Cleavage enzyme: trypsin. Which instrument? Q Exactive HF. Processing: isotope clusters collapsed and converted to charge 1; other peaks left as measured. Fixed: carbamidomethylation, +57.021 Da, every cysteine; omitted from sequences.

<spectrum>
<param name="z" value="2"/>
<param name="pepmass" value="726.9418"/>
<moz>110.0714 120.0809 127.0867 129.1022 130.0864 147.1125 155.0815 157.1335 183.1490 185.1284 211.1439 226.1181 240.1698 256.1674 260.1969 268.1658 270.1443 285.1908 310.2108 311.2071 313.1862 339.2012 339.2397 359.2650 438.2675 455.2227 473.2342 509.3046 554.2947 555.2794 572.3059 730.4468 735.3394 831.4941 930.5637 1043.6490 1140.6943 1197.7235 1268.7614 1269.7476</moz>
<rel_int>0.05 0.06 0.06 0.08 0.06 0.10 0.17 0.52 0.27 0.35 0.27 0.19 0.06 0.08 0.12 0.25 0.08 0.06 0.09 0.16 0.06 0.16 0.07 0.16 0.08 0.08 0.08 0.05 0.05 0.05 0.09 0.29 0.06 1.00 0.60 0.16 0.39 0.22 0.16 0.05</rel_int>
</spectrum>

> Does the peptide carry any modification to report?
No modifications to list.

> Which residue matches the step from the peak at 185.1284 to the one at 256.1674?
A residue mass of 71.0371, that of alanine (A), matches the observed gap of 71.0390.

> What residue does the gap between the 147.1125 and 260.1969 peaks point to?
That is a gap of 113.0844, so it matches leucine or isoleucine (L/I) (residue mass 113.0841).

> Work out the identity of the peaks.
147.1125 -> y1 +K, 260.1969 -> y2 +L, 359.2650 -> y3 +V, 730.4468 -> y7, 831.4941 -> y8 +T, 930.5637 -> y9 +V, 1043.6490 -> y10 +L, 1140.6943 -> y11 +P, 1197.7235 -> y12 +G, 1268.7614 -> y13 +A, 185.1284 -> b2 +AI, 256.1674 -> b3 +A, 313.1862 -> b4 +G, 129.1022 -> y1-H2O, 130.0864 -> y1-NH3, 157.1335 -> a2, 285.1908 -> a4, 127.0867 -> int GP-CO, 155.0815 -> int GP, 183.1490 -> int PL-CO, 211.1439 -> int PL, 226.1181 -> int AGP, 268.1658 -> int GPL, 310.2108 -> int PLV, 339.2012 -> int IAGP

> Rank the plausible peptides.
AIAGPLVTGNTVVLK (secure, 99%)